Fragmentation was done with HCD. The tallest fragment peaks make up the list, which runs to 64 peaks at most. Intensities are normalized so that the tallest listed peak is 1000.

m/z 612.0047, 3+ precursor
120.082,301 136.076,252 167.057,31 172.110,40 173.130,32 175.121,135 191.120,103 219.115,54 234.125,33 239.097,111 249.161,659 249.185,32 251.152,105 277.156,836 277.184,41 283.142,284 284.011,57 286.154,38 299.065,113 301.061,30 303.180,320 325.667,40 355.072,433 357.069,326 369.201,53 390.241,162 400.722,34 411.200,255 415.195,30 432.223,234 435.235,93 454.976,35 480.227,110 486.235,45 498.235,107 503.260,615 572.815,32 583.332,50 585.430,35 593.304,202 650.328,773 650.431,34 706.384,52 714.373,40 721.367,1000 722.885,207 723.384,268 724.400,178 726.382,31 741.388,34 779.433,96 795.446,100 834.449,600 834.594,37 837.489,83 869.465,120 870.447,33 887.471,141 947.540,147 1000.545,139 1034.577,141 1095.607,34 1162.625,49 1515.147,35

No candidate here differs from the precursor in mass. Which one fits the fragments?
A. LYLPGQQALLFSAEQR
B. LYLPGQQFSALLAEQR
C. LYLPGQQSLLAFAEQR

Answer: C (LYLPGQQSLLAFAEQR). Tally of matched b and y ions: 10 for A, 10 for B and 17 for C.

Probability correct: 0.99
Assigned peaks:
- immonium F, 120.08
- immonium Y, 136.08
- y(1), 175.12
- internal AF-CO, 191.12
- internal AF, 219.12
- a(2), 249.16
- b(2), 277.16
- internal PGQ, 283.14
- y(2)-NH3, 286.15
- y(2), 303.18
- y(5)^2+, 325.67
- b(3), 390.24
- internal PGQQ, 411.20
- y(3)-NH3, 415.20
- y(3), 432.22
- y(4)-NH3, 486.24
- internal PGQQS, 498.24
- y(4), 503.26
- y(10)-H2O^2+, 572.82
- y(5), 650.33
- y(13)-NH3^2+, 714.37
- y(6), 721.37
- y(13)^2+, 722.89
- y(13)^2+ iso1, 723.38
- y(14)^2+, 779.43
- y(7), 834.45
- b(8)-H2O, 869.47
- b(8)-NH3, 870.45
- b(8), 887.47
- y(8), 947.54
- b(9), 1000.55
- y(9), 1034.58
- b(10)-H2O, 1095.61
- y(10), 1162.63